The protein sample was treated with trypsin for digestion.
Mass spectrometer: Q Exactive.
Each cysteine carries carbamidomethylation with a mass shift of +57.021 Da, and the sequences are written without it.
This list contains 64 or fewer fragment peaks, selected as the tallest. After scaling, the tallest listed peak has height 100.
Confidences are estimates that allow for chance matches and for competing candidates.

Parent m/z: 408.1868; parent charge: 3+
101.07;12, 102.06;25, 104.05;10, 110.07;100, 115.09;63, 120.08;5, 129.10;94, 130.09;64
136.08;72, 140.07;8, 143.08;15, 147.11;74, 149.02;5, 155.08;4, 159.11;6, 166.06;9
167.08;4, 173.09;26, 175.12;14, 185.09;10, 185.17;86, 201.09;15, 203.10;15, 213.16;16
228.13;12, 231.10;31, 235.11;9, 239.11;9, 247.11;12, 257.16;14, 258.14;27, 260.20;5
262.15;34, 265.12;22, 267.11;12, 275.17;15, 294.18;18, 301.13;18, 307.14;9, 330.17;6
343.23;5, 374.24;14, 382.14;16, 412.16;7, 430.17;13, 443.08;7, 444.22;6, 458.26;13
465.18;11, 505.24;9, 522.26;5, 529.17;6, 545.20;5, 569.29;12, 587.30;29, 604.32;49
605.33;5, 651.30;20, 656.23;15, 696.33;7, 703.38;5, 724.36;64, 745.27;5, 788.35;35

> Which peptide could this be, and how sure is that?
AAEYHEDM(ox)IK (confidence 99%)

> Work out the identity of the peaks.
110.07 -> H immonium, 129.10 -> y1-H2O, 147.11 -> y1, 136.08 -> Y immonium, 130.09 -> y1-NH3, 724.36 -> y6-CH4SO, 115.09 -> a2, 788.35 -> y6, 587.30 -> y5-CH4SO, 102.06 -> E immonium, 651.30 -> y5, 382.14 -> internal-HED, 143.08 -> b2, 458.26 -> y4-CH4SO, 430.17 -> internal-EYH, 104.05 -> M immonium, 505.24 -> y4-NH3, 412.16 -> internal-EYH-H2O, 529.17 -> internal-HEDM(ox), 343.23 -> y3-CH4SO, 522.26 -> y4, 260.20 -> y2, 545.20 -> internal-YHED

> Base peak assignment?
Identity of m/z 110.07: H immonium - the immonium ion of histidine.

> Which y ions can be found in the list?
y1, y2, y4, y5 and y6.

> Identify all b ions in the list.
b2.

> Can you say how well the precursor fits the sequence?
The theoretical value, m/z 408.1851, yields a relative error of +4.1 ppm.